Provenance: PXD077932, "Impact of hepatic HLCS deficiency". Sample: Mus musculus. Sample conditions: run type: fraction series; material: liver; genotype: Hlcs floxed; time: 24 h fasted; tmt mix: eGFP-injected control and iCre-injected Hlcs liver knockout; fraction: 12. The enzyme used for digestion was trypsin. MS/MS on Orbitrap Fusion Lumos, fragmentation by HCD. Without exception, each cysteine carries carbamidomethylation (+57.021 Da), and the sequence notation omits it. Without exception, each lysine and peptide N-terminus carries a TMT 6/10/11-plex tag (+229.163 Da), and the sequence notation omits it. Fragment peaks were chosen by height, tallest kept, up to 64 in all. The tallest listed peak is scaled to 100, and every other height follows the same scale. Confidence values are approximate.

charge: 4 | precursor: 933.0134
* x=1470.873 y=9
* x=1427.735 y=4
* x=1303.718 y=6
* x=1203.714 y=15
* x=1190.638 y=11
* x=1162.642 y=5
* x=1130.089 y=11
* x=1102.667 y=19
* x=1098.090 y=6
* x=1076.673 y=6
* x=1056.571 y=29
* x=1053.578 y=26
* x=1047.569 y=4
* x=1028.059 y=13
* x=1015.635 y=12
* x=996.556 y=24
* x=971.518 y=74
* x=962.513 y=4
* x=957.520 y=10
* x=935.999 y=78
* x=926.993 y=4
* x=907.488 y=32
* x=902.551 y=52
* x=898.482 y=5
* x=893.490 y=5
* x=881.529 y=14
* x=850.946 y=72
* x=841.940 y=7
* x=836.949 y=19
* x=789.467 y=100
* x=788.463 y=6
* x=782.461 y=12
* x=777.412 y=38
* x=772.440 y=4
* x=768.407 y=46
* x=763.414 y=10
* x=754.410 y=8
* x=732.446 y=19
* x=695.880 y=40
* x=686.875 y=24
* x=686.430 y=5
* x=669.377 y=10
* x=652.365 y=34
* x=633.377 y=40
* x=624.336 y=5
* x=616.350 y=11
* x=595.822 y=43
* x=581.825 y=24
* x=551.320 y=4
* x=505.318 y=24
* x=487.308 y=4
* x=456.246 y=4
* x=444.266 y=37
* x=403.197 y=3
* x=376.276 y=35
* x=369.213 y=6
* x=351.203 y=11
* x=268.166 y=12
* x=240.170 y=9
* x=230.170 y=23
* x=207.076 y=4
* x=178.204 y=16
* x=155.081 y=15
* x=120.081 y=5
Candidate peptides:
* VDPQLVDGHLSYFLGAIGM[+15.9949]PGLTSLIGVQEK, probability 99%
Precursor mass error: -0.5 ppm
Fragment ions:
- 789.47: y5
- 936.00: b15^2+
- 971.52: b16^2+
- 850.95: b13^2+
- 902.55: y6
- 768.41: b12-H2O^2+
- 595.82: b9^2+
- 633.38: y3
- 695.88: b11^2+
- 777.41: b12^2+
- 444.27: b2
- 376.28: y1
- 652.37: b10^2+
- 907.49: b14^2+
- 1056.57: b18^2+
- 1053.58: b8
- 505.32: y2
- 996.56: b7
- 686.88: b11-H2O^2+
- 230.17: whole tag
- 732.45: y4
- 1102.67: y8
- 155.08: internal PG
- 1203.71: y9
- 881.53: b6
- 1028.06: b17^2+
- 1015.64: y7
- 782.46: b5
- 268.17: internal PGL
- 1190.64: b9
- 616.35: y3-NH3
- 1130.09: b19^2+
- 669.38: b4
- 1470.87: y12
- 841.94: b13-H2O^2+
- 1303.72: b10
- 369.21: internal PGLT
- 898.48: b14-H2O^2+
- 120.08: Imm-F
- 1162.64: a9
- 1047.57: b18-H2O^2+
- 962.51: b16-H2O^2+
- 926.99: b15-H2O^2+
- 772.44: y5-NH3
- 487.31: y2-H2O
- 456.25: internal QLVD